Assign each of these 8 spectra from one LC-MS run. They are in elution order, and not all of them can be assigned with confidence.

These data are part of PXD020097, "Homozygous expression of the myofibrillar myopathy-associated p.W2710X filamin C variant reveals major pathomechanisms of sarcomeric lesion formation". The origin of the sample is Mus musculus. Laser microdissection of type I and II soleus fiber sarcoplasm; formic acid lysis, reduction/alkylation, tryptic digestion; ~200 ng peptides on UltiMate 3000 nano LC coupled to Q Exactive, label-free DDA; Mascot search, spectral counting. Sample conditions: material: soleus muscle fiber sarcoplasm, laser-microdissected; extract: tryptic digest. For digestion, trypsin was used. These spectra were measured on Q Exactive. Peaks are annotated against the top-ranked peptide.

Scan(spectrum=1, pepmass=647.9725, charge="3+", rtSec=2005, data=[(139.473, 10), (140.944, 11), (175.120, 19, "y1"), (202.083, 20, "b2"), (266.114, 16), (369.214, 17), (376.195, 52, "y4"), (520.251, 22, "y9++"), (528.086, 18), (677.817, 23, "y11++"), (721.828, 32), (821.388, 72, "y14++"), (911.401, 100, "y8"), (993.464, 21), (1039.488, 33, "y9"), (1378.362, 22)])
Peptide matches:
* NSVSLSWEKPEH[+57.0215]DGGSR, 0.30
* NSVSLSWEKPE[+57.0215]HDGGSR, 0.05
* anything else, 0.65
These differ only in where the modification sits.
Neutral mass: 1940.896 Da

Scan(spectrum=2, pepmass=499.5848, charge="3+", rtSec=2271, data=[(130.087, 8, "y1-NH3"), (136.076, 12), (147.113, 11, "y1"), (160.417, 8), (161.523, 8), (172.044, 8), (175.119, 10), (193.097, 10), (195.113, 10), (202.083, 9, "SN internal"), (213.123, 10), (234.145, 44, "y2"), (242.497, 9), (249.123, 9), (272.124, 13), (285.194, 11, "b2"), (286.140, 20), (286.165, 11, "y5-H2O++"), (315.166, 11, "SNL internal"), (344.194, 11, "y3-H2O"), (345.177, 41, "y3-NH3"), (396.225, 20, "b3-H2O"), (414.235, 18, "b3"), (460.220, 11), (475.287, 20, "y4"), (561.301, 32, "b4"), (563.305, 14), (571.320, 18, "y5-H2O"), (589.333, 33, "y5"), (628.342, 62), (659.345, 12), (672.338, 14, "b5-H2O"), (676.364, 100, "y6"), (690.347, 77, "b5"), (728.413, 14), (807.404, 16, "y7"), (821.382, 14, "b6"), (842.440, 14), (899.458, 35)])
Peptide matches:
* K[+27.9949]KEFEMSNLQSK, 0.50
* KK[+27.9949]EFEMSNLQSK, 0.30
* [+27.9949]-KKEFEMSNLQSK, 0.05
These differ only in where the modification sits.
Neutral mass: 1495.733 Da

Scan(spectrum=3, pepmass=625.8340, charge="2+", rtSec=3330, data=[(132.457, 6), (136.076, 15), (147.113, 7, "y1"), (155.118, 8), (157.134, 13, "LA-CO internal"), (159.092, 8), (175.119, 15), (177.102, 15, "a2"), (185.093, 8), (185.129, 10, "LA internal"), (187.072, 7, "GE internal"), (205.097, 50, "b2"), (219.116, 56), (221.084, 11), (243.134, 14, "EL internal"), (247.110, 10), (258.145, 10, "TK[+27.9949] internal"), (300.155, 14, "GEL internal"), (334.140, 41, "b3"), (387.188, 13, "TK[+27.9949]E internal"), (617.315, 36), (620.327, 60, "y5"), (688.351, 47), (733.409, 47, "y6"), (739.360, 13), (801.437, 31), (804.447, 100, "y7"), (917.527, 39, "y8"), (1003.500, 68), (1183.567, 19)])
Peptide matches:
* FGELALTK[+27.9949]ESK, 0.75
* FGELALTKESK[+27.9949], 0.10
* anything else, 0.15
These differ only in where the modification sits.
Neutral mass: 1249.653 Da

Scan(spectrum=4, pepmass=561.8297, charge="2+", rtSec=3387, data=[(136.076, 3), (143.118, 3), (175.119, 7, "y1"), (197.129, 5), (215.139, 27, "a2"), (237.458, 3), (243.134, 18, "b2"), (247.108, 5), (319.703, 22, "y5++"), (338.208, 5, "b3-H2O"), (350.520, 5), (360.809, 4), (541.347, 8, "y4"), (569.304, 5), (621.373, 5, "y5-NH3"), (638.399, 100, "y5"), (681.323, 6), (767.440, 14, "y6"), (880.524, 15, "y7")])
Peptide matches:
* EIIEPPK[+27.9949]IR, 0.85
* anything else, 0.15
Theoretical neutral mass: 1121.6445 Da | Share of listed intensity explained: 85% | Neutral mass: 1121.645 Da | Order not shown by the fragments: E1-I2, P6-I8

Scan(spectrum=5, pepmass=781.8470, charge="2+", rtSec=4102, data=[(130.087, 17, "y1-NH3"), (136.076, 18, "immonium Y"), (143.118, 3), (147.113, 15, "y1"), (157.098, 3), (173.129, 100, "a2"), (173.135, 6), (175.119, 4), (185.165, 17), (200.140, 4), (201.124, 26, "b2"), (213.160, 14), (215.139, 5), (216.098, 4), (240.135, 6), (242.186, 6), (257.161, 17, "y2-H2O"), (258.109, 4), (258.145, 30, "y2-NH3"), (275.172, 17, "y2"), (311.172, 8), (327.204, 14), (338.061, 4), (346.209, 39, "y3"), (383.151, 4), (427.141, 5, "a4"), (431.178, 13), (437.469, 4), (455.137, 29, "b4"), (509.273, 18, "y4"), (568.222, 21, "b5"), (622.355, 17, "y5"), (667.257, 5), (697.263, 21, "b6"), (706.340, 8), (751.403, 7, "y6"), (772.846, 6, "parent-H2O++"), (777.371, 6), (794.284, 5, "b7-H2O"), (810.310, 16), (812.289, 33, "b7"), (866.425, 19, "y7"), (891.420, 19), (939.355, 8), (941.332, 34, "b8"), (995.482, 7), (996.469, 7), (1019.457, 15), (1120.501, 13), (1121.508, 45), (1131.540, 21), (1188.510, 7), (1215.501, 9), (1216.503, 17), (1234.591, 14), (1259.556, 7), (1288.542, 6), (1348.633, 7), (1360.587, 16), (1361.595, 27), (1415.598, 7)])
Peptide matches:
* SIDDLEDELYAQK + an aluminium ion in place of three protons (+23.958 Da) (site open), 0.90
Neutral mass: 1561.679 Da

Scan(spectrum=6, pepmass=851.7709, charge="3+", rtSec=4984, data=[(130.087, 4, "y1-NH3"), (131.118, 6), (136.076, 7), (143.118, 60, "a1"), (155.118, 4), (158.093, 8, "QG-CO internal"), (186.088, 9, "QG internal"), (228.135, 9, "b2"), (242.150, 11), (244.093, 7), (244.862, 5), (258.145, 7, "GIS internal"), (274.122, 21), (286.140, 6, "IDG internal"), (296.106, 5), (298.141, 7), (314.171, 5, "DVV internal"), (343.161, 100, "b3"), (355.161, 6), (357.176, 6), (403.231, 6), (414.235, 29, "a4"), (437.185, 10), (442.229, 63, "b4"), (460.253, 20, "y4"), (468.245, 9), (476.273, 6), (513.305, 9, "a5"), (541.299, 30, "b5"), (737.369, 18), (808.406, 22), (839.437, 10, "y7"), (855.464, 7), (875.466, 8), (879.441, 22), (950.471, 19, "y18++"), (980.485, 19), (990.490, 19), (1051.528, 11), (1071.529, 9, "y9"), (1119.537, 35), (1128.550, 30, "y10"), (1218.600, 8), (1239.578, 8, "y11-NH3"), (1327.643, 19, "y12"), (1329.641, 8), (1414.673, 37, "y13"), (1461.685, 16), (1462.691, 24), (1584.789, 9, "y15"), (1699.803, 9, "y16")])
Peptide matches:
* [+57.0215]-IGDVVLSIDGISAQGMTHLEAQNK, 0.75
* anything else, 0.25
Neutral mass: 2552.291 Da

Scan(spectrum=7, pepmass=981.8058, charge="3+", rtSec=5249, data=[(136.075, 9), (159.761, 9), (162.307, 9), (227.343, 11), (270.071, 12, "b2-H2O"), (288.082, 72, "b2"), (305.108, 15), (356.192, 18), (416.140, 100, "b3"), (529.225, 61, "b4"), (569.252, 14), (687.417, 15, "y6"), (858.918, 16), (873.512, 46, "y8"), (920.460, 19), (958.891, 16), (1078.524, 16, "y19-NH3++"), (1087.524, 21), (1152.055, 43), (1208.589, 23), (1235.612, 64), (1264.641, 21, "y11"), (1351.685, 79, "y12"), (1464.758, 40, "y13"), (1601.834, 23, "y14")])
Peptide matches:
* [+57.0215]-DDQILEENDNVHISFEDSVATLQVR, 0.40
* anything else, 0.60
Neutral mass: 2942.396 Da

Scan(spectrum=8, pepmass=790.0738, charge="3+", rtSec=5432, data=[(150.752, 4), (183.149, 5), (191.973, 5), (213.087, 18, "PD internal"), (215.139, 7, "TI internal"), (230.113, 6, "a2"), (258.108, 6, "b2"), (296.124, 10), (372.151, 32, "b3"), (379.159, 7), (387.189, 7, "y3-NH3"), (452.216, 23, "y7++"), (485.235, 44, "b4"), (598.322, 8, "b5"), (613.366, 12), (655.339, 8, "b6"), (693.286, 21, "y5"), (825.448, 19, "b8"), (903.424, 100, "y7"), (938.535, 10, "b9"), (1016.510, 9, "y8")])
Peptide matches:
* [+57.0215]-AENIIGLGLPDTTIPIEC[+57.0215]QEK, 0.70
* anything else, 0.30
Neutral mass: 2367.200 Da